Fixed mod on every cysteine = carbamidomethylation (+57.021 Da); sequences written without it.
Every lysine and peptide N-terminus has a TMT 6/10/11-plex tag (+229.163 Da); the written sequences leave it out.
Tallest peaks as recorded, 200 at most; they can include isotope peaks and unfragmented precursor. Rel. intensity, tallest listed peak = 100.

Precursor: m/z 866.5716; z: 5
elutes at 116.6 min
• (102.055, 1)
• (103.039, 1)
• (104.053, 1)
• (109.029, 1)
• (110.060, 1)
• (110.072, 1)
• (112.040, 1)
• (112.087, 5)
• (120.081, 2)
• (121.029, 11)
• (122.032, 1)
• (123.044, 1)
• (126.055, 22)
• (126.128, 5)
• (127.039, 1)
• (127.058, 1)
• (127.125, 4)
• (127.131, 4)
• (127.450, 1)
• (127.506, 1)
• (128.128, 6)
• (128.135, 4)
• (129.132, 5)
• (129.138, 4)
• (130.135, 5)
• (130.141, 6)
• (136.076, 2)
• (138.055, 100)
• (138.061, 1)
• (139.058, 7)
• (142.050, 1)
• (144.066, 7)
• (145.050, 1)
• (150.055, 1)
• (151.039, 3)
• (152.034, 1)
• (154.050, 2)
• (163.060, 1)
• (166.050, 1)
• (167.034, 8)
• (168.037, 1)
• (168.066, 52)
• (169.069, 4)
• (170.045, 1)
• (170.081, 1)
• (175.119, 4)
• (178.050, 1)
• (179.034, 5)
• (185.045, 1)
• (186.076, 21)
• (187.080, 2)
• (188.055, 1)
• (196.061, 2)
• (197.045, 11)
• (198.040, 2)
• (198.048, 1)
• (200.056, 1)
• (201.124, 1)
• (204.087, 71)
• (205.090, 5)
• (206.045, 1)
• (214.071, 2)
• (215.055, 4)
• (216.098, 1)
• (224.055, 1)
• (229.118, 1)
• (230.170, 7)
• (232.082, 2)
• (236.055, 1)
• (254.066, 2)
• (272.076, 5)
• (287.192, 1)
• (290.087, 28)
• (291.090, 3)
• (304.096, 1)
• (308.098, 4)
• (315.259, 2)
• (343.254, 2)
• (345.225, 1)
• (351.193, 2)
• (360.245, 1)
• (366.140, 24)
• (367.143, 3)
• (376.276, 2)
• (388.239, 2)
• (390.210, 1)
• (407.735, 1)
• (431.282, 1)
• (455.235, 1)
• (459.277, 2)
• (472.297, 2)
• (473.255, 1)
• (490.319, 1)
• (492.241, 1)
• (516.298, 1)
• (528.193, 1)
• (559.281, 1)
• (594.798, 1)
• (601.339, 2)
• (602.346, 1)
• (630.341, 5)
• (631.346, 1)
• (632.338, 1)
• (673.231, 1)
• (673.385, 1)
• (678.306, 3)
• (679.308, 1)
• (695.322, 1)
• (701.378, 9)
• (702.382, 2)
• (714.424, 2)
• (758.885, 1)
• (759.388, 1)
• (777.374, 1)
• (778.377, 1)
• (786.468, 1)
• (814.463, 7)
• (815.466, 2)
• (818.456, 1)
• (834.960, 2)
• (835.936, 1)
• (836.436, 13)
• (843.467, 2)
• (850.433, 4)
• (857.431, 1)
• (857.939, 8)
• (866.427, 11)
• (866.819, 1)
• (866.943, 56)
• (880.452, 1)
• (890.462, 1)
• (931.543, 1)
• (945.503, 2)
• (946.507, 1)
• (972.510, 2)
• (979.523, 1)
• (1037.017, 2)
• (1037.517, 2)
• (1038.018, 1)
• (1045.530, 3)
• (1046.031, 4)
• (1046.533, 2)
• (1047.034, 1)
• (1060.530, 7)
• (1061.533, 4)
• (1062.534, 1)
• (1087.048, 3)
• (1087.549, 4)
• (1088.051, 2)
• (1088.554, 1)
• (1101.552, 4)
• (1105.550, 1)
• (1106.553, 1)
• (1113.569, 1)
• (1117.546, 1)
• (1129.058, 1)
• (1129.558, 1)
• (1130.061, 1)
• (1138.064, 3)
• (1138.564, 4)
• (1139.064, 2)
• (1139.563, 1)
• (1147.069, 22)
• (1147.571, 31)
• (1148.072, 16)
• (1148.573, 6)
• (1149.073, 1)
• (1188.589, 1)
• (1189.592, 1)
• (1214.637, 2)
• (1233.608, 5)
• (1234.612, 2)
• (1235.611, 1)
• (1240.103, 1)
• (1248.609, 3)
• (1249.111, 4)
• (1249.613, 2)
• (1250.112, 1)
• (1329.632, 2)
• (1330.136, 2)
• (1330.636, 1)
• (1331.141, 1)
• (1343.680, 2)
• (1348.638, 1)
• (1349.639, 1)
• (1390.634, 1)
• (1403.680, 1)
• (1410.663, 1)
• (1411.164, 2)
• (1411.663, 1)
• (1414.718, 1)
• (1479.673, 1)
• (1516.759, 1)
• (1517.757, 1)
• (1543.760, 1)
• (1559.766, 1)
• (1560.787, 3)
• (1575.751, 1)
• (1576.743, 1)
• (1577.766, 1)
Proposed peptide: GTAGNALMDGASQLVGEN[Glycan:HexNAc4Hex5NeuGc2]R picked at isotope +2
Reliability: highly likely, 90%
Mods: an N-glycan of composition HexNAc4Hex5NeuGc2 on N18
Monoisotopic mass: 4325.8048 Da
Backbone bonds with an ion: 10 of 18
Protein's organism: Mus musculus
Neutral mass: 4327.822 Da (M+2 peak)
Stretches of unproven order: G1-T2, G10-A11, S12-N18
Ions assigned:
| m/z | ion |
|---|---|
| 102.055 | imm E |
| 104.053 | imm M |
| 112.087 | imm R-NH3 |
| 126.128 | reporter |
| 127.125 | reporter |
| 127.131 | reporter |
| 128.128 | reporter |
| 128.135 | reporter |
| 129.132 | reporter |
| 129.138 | reporter |
| 130.135 | reporter |
| 130.141 | reporter |
| 138.055 | ox HexNAc fragment |
| 139.058 | ox HexNAc fragment+i |
| 144.066 | ox HexNAc fragment |
| 168.066 | ox HexNAc-2H2O |
| 169.069 | ox HexNAc-2H2O+i |
| 175.119 | y1 |
| 186.076 | ox HexNAc-H2O |
| 187.080 | ox HexNAc-H2O+i |
| 204.087 | ox HexNAc |
| 205.090 | ox HexNAc+i |
| 216.098 | internal-SQ |
| 230.170 | whole tag |
| 290.087 | ox NeuGc-H2O |
| 291.090 | ox NeuGc-H2O+i |
| 304.096 | internal-MDG |
| 308.098 | ox NeuGc |
| 366.140 | ox HexHexNAc |
| 367.143 | ox HexHexNAc+i |
| 388.239 | b2 |
| 459.277 | b3 |
| 516.298 | b4 |
| 602.346 | a5 |
| 630.341 | b5 |
| 631.346 | b5+i |
| 673.385 | a6 |
| 701.378 | b6 |
| 702.382 | b6+i |
| 786.468 | a7 |
| 814.463 | b7 |
| 815.466 | b7+i |
| 945.503 | b8 |
| 946.507 | b8+i |
| 1045.530 | Y0^2 |
| 1046.031 | Y0^2+i |
| 1046.533 | Y0^2+2i |
| 1047.034 | Y0^2+3i |
| 1060.530 | b9 |
| 1061.533 | b9+i |
| 1062.534 | b9+2i |
| 1147.069 | Y1^2 |
| 1147.571 | Y1^2+i |
| 1148.072 | Y1^2+2i |
| 1148.573 | Y1^2+3i |
| 1188.589 | b11 |
| 1189.592 | b11+i |
| 1248.609 | Y2^2 |
| 1249.111 | Y2^2+i |
| 1249.613 | Y2^2+2i |
| 1250.112 | Y2^2+3i |
| 1329.632 | Y3^2 |
| 1330.136 | Y3^2+i |
| 1330.636 | Y3^2+2i |
| 1331.141 | Y3^2+3i |

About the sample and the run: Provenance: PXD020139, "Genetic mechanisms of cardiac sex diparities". Sample species: Mus musculus. The study examines sex differences in mouse heart proteomes across the genetically diverse Collaborative Cross founder strains, in four core genotypes mice separating hormonal from chromosomal effects, and in embryonic day 9.5 hearts. Adult hearts were quantified with TMT 10-plex sets mixing sexes and strains or genotypes; embryonic hearts were analysed label-free. Conditions of this sample: material: heart; mixed conditions: sexes and strains or genotypes in one TMT set; fraction: 3. Protease for the digest: trypsin. Which instrument and fragmentation? Q Exactive HF and HCD.